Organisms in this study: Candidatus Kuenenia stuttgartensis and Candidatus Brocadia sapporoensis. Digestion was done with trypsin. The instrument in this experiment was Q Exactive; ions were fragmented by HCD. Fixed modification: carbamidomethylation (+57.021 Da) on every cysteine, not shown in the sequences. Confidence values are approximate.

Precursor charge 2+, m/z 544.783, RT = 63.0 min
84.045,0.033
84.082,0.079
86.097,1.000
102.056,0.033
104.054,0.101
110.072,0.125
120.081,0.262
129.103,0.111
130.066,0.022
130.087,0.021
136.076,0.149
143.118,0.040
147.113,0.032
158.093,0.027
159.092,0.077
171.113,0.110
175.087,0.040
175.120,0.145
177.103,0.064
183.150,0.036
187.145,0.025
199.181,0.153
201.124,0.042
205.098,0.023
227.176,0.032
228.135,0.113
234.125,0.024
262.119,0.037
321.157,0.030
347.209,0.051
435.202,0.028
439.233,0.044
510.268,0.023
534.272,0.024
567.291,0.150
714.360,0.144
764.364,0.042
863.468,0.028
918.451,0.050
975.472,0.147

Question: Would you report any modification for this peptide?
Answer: The answer is no.

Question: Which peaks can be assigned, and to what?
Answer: 175.120 [y1], 439.233 [y3], 510.268 [y4], 567.291 [y5], 714.360 [y6], 918.451 [y8], 975.472 [y9], 171.113 [b2], 228.135 [b3], 158.093 [y1-NH3], 321.157 [y2-NH3], 143.118 [a2], 177.103 [internal-GF-CO], 205.098 [internal-GF], 262.119 [internal-GGF], 86.097 [imm(L/I)], 120.081 [imm(F)], 136.076 [imm(Y)]

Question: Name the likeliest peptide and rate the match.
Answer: IGGFFGATYR
Assignment confidence: 99%
Alternatives: none in contention

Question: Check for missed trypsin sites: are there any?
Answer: Zero missed sites.

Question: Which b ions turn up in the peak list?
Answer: b2 and b3.

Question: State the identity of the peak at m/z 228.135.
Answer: That peak, m/z 228.135, is b3: the first 3 residues (IGG), charge 1+.

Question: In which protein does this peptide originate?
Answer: S-layer protein (KSMBR1_1301, A0A2C9CDZ7, Kuenenia stuttgartiensis), residues 827 to 836; number of other genes with the same peptide: 1.